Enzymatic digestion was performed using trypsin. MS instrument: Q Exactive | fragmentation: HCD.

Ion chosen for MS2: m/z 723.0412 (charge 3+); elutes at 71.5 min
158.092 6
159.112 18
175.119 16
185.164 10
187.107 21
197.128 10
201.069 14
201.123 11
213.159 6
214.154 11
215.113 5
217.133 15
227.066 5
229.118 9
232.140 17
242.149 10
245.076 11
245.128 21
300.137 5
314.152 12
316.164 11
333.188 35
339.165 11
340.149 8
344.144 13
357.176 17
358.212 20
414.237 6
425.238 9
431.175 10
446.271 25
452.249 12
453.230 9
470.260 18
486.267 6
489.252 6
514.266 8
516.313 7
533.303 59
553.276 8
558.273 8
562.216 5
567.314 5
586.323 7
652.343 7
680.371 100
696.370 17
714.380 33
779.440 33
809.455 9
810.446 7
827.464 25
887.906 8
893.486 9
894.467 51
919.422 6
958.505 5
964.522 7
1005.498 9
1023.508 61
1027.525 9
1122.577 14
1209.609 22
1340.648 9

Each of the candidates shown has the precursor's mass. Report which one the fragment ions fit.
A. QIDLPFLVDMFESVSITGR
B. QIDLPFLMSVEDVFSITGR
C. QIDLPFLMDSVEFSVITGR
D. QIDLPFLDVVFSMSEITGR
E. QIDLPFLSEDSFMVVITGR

B
Matched b and y ions per candidate: 12 for A, 19 for B, 14 for C, 11 for D and 11 for E.

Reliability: secure, 99%
Annotated peaks:
| m/z | ion |
|---|---|
| 175.119 | y1+ |
| 232.140 | y2+ |
| 333.188 | y3+ |
| 446.271 | y4+ |
| 533.303 | y5+ |
| 680.371 | y6+ |
| 779.440 | y7+ |
| 894.467 | y8+ |
| 1023.508 | y9+ |
| 1122.577 | y10+ |
| 1209.609 | y11+ |
| 1340.648 | y12+ |
| 242.149 | b2+ |
| 357.176 | b3+ |
| 470.260 | b4+ |
| 567.314 | b5+ |
| 714.380 | b6+ |
| 827.464 | b7+ |
| 958.505 | b8+ |
| 158.092 | y1-NH3+ |
| 215.113 | y2-NH3+ |
| 316.164 | y3-NH3+ |
| 1005.498 | y9-H2O+ |
| 553.276 | y10-NH3++ |
| 339.165 | b3-H2O+ |
| 340.149 | b3-NH3+ |
| 452.249 | b4-H2O+ |
| 453.230 | b4-NH3+ |
| 696.370 | b6-H2O+ |
| 809.455 | b7-H2O+ |
| 1027.525 | b9-H2O+ |
| 214.154 | a2+ |
| 159.112 | internal SV-CO |
| 187.107 | internal SV |
| 201.123 | internal SI |
| 217.133 | internal PF-CO |
| 227.066 | internal ED-H2O |
| 229.118 | internal ID |
| 245.076 | internal ED |
| 245.128 | internal PF |
| 344.144 | internal VED |
| 358.212 | internal LPF |
| 431.175 | internal SVED |
| 489.252 | internal PFLM |